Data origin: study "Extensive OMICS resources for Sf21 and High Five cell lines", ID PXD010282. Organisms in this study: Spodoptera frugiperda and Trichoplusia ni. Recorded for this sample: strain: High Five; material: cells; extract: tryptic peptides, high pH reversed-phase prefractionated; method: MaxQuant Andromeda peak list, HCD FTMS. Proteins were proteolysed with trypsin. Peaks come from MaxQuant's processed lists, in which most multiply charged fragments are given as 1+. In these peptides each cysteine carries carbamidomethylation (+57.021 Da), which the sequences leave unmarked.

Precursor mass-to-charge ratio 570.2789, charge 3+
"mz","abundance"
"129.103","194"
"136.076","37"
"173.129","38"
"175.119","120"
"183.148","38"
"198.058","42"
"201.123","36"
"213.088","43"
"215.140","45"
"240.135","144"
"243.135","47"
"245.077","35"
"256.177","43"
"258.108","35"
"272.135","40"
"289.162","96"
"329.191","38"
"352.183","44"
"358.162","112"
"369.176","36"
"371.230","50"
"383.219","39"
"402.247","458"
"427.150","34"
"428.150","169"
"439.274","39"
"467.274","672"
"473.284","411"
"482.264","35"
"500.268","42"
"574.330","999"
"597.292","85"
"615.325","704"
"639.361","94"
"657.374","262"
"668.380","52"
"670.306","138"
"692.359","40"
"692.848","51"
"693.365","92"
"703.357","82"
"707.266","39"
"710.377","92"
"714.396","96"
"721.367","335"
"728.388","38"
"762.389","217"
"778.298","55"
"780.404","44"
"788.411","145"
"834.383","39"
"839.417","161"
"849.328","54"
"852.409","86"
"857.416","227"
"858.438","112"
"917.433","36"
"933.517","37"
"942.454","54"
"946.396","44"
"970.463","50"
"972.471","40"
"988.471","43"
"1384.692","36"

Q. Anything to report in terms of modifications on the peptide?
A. Yes. Modification entry: oxidation on M9.

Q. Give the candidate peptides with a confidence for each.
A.
#1 EKLEDLEMM[+15.9949]TALNR (secure)

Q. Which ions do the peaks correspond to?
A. 175.119 [y1]; 215.140 [internal LE-CO]; 240.135 [b2-H2O]; 243.135 [internal LE]; 245.077 [internal ED]; 272.135 [y2-NH3]; 289.162 [y2]; 352.183 [y6-H2O++]; 358.162 [internal LED]; 371.230 [b3]; 402.247 [y3]; 473.284 [y4]; 482.264 [b4-H2O]; 500.268 [b4]; 574.330 [y5]; 597.292 [b5-H2O]; 703.357 [y6-H2O]; 710.377 [b6-H2O]; 721.367 [y6]; 728.388 [b6]; 788.411 [y7-CH4SO]; 839.417 [b7-H2O]; 852.409 [y7]; 970.463 [b8-H2O]; 988.471 [b8]